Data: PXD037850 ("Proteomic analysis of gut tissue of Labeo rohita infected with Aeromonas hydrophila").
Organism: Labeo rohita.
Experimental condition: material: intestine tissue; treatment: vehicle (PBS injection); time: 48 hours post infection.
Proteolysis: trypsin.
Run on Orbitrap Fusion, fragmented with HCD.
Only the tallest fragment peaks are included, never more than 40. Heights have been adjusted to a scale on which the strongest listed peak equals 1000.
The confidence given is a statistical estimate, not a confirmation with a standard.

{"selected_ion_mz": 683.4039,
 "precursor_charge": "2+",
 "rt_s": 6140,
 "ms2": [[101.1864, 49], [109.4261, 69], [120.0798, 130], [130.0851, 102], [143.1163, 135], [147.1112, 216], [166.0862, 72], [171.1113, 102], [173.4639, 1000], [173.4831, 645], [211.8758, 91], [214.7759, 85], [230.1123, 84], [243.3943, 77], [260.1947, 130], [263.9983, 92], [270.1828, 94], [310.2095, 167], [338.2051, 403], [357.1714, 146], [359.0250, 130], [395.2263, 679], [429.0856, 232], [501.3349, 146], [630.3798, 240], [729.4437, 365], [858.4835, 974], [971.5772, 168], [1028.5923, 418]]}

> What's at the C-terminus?
Residue: lysine (K).

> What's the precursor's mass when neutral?
It comes to 1364.793 Da, via (m/z − 1.00728) × 2.

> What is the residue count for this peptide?
Residues: 12.

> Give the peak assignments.
mz,ion
147.1112,y1
260.1947,y2
501.3349,y4
630.3798,y5
729.4437,y6
858.4835,y7
971.5772,y8
1028.5923,y9
338.2051,b3
395.2263,b4
130.0851,y1-NH3
310.2095,a3
143.1163,int. IG-CO
171.1113,int. IG
357.1714,int. VEQ

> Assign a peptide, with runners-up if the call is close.
(-17.03)-QLIGLEVEQLIK
Posterior probability: 99%

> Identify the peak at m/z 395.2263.
Ion b4 is the peak at m/z 395.2263: the first 4 residues (QLIG), charge 1+.